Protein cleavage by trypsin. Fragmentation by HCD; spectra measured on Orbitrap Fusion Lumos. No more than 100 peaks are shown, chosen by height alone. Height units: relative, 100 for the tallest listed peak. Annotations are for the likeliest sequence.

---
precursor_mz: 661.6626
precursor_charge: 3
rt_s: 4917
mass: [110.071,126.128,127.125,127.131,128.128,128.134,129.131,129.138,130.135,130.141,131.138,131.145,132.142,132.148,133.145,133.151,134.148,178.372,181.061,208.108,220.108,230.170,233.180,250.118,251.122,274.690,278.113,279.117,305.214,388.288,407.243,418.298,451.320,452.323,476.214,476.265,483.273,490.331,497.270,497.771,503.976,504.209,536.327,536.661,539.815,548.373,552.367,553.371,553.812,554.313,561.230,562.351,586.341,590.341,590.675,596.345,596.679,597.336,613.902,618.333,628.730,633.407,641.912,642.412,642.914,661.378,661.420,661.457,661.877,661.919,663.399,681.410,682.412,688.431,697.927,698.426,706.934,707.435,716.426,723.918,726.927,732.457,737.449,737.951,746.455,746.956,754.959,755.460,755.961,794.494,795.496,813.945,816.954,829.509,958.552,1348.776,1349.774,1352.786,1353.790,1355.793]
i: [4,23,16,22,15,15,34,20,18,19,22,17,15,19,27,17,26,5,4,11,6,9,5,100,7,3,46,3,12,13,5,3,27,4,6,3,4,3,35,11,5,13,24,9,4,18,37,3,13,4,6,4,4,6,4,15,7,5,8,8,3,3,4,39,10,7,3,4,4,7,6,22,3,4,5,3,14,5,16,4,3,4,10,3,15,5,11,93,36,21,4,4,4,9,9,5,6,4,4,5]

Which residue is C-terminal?
K (lysine).

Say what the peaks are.
451.320 = y1, 552.367 = y2, 681.410 = y3, 794.494 = y4, 613.902 = y5²⁺, 642.412 = y6²⁺, 706.934 = y7²⁺, 755.460 = y8²⁺, 503.976 = y8³⁺, 536.327 = y9³⁺, 663.399 = y3-H2O, 633.407 = y6-H2O²⁺, 697.927 = y7-H2O²⁺, 746.455 = y8-H2O²⁺, 716.426 = internal PEGK(+304.21), 732.457 = internal EGK(+304.21)L, 829.509 = internal PEGK(+304.21)L, 958.552 = internal PEGK(+304.21)LE, 305.214 = whole tag, 126.128 = tag reporter, 127.125 = tag reporter, 127.131 = tag reporter, 128.128 = tag reporter, 128.134 = tag reporter, 129.131 = tag reporter, 129.138 = tag reporter, 130.135 = tag reporter, 130.141 = tag reporter, 131.138 = tag reporter, 131.145 = tag reporter, 132.142 = tag reporter, 132.148 = tag reporter, 133.145 = tag reporter, 133.151 = tag reporter, 134.148 = tag reporter, 452.323 = y1 iso1, 536.661 = y9³⁺ iso1, 553.371 = y2 iso1, 642.914 = y6²⁺ iso1, 682.412 = y3 iso1, 698.426 = y7-H2O²⁺ iso1, 707.435 = y7²⁺ iso1, 746.956 = y8-H2O²⁺ iso1, 755.961 = y8²⁺ iso1, 795.496 = y4 iso1

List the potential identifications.
* (+42.01)-S(+79.97)S(+79.97)PPEGK(+304.21)LETK(+304.21) [0.99]